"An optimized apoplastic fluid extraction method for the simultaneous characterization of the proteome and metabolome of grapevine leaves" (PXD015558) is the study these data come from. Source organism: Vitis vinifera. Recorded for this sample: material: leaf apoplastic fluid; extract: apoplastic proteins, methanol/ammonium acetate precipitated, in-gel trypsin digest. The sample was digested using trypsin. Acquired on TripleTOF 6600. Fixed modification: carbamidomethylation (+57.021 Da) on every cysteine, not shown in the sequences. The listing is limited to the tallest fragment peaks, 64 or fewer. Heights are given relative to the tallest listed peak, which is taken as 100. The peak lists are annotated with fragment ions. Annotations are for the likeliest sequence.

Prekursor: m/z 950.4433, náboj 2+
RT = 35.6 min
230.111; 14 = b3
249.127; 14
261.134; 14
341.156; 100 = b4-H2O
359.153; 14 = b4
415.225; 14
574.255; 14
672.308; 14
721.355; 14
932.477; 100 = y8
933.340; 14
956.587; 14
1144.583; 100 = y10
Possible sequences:
1. SAAEFYSPDPNPTYVNK, high, 90%
Modified residues: none
Formula: C86H122N20O29
Error: +1.8 ppm
Bond coverage: 4 of 16
Measured neutral mass: 1898.872 Da